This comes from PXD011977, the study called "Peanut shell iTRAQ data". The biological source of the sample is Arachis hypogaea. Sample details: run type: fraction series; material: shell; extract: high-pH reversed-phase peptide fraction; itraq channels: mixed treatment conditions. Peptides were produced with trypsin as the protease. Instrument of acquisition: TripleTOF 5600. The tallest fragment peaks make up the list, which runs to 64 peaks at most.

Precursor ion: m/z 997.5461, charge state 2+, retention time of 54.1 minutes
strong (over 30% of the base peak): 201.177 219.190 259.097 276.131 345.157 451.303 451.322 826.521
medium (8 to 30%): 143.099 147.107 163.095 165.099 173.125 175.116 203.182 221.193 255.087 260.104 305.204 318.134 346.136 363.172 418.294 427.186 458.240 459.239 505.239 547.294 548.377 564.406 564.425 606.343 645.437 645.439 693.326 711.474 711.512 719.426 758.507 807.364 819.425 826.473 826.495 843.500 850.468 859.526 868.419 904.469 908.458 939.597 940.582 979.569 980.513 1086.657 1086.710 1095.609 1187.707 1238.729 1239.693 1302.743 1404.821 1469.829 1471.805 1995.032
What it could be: {"FQSIDTDTFLDFLK[iTRAQ8plex]": 0.99}
Modified residues: an iTRAQ 8-plex tag on K14
Chemical formula: C86[13C]7H140N19[15N]O28
Calculated monoisotopic mass: 1993.0351 Da
Cleavages seen: 10 of 13
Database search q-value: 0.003
Neutral mass: 1993.078 Da
Order not fixed by the main ion series: F1-Q2, I4-T6
Ions assigned:
b2	276.131
internal TDT	318.134
b3-H2O	345.157
b3-NH3	346.136
b3	363.172
y1	451.322
b4-H2O	458.240
y2	564.406
y3	711.474
b7	807.364
y4	826.495
y5	939.597
y6	1086.657
y7	1187.707
y8	1302.743